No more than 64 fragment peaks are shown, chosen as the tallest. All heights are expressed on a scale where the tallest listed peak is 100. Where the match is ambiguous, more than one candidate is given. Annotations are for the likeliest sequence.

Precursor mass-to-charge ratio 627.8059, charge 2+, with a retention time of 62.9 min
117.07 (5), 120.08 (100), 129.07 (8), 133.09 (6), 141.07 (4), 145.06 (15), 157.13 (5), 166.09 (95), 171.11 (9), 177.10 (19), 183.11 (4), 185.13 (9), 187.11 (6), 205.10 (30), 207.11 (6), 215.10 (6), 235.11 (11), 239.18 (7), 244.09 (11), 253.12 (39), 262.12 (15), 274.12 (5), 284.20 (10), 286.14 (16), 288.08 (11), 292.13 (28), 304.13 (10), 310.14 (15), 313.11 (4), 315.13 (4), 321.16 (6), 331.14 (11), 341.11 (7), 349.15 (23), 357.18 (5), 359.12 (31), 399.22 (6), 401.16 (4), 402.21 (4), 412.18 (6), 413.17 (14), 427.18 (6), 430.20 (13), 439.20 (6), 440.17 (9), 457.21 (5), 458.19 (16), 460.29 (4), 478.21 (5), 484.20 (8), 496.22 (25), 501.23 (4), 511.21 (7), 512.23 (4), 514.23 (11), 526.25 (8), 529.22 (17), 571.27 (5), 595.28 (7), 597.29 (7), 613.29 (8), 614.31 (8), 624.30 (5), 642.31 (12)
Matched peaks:
y1+ +F 166.09
y2+ +S 253.12
y3+ +G 310.14
y4+ +F 457.21
y5+ +G 514.23
y6+ +V 613.29
b2+ +AG 129.07
b3+ +D 244.09
b4+ +D 359.12
b5+ +V 458.19
b6+ +A 529.22
b7+ +L 642.31
y2-H2O+ 235.11
y3-H2O+ 292.13
y4-H2O+ 439.20
y5-H2O+ 496.22
y6-H2O+ 595.28
b4-H2O+ 341.11
b5-H2O+ 440.17
b6-H2O+ 511.21
b7-H2O+ 624.30
a6+ 501.23
internal GS-CO 117.07
internal GS 145.06
internal AL-CO 157.13
internal VA 171.11
internal GF-CO 177.10
internal AL 185.13
internal DV-CO 187.11
internal GF 205.10
internal DV 215.10
internal GFG 262.12
internal VAL 284.20
internal DVA 286.14
internal GDD 288.08
internal GFGS 349.15
internal DVAL 399.22
internal DDVA 401.16
imm(F) 120.08
Plausible peptides:
- AGDDVALVGFGSF | very high, 99%
Molecular formula: C57H83N13O19
Precursor mass error: +3.5 ppm
Intensity explained: 80%
Backbone bonds with an ion: 11 of 12
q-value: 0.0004
Neutral mass: 1253.597 Da
Peptide ends: one end was not made by the enzyme

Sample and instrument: Proteins were digested with trypsin. Tandem mass spectra were obtained on Q Exactive by means of HCD fragmentation.